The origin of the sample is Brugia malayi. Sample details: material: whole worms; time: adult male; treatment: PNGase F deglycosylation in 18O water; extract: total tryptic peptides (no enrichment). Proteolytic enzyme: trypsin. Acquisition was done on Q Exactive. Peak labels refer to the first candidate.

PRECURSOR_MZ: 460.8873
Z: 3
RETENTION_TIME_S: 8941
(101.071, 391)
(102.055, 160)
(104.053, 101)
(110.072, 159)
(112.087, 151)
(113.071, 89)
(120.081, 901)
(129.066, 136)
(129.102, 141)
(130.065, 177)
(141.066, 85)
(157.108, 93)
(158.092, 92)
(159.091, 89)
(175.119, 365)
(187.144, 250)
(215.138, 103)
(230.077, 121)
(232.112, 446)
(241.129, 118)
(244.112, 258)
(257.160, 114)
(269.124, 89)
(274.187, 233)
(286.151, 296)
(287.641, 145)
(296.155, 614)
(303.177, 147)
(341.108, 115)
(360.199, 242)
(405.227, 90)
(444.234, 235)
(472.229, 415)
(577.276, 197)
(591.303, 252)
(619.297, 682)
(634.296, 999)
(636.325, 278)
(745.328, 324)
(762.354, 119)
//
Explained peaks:
y1 +R 175.119
y2 +V 274.187
y3 +M 405.227
y5 +DG 577.276
y6 +G 634.296
y7 +Q 762.354
b2 +RE 286.151
b3 +W 472.229
b4 +F 619.297
y1-H2O 157.108
y1-NH3 158.092
y2-NH3 257.160
y7-NH3 745.328
b2-NH3 269.124
a3 444.234
a4 591.303
internal GDG 230.077
Q immonium 101.071
E immonium 102.055
M immonium 104.053
R-NH3 immonium 112.087
F immonium 120.081
W immonium 159.091
Proposed sequence: REWFQGDGMVR
Certainty: 0.99
Chemical formula: C60H89N19O17S; Calculated monoisotopic mass: 1379.6405 Da; Precursor error: -0.3 ppm; Share of listed intensity explained: 65%; Bonds covered: 8 of 10; Neutral mass: 1379.640 Da